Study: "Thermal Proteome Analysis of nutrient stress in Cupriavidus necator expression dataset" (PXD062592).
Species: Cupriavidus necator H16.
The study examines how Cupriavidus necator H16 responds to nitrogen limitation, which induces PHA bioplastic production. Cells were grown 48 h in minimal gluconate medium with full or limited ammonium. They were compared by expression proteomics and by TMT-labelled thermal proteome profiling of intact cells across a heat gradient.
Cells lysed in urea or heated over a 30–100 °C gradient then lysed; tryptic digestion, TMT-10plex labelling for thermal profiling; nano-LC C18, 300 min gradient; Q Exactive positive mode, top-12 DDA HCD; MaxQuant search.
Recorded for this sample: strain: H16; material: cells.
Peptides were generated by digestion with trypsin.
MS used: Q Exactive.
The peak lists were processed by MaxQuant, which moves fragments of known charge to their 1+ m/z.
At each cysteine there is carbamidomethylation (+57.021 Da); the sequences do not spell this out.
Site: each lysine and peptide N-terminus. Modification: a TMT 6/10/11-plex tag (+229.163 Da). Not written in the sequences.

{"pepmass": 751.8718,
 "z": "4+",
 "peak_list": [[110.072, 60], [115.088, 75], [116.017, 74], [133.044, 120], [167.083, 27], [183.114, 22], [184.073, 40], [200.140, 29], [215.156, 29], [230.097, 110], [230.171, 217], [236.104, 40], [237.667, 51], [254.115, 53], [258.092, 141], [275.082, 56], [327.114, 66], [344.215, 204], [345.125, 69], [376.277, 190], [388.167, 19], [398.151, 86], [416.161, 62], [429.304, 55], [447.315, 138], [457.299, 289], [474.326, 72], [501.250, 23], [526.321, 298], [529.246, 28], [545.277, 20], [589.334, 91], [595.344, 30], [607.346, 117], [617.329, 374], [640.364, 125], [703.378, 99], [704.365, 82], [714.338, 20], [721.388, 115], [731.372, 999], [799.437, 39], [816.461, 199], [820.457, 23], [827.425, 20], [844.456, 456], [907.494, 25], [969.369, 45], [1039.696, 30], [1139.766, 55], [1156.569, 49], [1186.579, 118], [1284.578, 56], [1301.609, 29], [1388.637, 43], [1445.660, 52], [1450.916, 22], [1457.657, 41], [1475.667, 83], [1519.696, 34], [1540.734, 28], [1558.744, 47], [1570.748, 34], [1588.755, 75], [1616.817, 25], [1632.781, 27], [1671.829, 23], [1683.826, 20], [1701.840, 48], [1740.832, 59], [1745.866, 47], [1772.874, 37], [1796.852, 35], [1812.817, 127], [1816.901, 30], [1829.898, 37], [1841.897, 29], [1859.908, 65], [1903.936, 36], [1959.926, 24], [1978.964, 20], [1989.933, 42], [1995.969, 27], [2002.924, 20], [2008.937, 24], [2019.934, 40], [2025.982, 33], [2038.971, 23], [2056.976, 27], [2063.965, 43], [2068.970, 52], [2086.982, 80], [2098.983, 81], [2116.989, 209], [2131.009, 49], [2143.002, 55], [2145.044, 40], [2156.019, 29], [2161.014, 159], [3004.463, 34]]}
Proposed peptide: NLCNIPCSALLSSDITASVNCAK with a calcium ion in place of two protons (+37.947 Da) (unlocalised), good, 90%
Protein: Lysozyme C (LYZ, P00698)
Protein positions: 92-114
Peaks accounted for:
376.277: y1 +K
447.315: y2 +A
607.346: y3 +C
721.388: y4 +N
820.457: y5 +V
907.494: y6 +S
1519.696: y12
1632.781: y13 +L
1745.866: y14 +L
1816.901: y15 +A
1903.936: y16 +S
2063.965: y17 +C
2161.014: y18 +P
344.215: b1 +N
457.299: b2 +L
617.329: b3 +C
731.372: b4 +N
844.456: b5 +I
1812.817: b14
703.378: y4-H2O
704.365: y4-NH3
2143.002: y18-H2O
827.425: b5-NH3
2008.937: b16-H2O
429.304: a2
589.334: a3
816.461: a5
3004.463: precursor
230.097: int. PC-CO
258.092: int. PC
275.082: int. CN
327.114: int. PCS-H2O
345.125: int. PCS
388.167: int. LCN
416.161: int. PCSA
501.250: int. LCNI
529.246: int. PCSAL
133.044: C(cam) immonium
230.171: whole tag